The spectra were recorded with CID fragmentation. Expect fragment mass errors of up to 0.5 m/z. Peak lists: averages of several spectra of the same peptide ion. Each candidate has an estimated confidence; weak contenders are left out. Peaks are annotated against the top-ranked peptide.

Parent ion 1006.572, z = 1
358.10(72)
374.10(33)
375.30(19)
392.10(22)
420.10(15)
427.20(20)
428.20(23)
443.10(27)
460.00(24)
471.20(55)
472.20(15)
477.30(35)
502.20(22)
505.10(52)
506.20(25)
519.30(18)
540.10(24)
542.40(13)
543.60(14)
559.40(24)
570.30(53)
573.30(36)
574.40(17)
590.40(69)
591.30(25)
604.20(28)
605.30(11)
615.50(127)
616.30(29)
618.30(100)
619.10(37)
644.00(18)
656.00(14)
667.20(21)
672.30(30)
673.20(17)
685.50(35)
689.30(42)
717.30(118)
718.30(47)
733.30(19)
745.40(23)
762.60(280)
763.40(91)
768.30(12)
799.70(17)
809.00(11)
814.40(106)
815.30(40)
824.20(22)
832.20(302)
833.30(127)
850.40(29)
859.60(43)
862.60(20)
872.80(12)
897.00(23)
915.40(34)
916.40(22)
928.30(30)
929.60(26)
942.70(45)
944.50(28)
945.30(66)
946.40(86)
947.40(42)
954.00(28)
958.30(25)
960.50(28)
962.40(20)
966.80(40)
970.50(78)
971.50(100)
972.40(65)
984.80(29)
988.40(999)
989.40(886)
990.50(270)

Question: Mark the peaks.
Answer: 615.50 y5 | 762.60 y6 | 618.30 b5 | 717.30 b6 | 832.20 b7 | 814.40 b7-H2O | 988.40 p-H2O | 718.30 b6 iso1 | 763.40 y6 iso1 | 815.30 b7-H2O iso1 | 833.30 b7 iso1

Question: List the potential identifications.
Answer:
1) FPFLLVDR	99%

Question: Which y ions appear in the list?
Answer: y5 and y6.

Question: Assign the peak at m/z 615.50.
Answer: At m/z 615.50: y5, corresponding to the last 5 residues (LLVDR), charge 1+.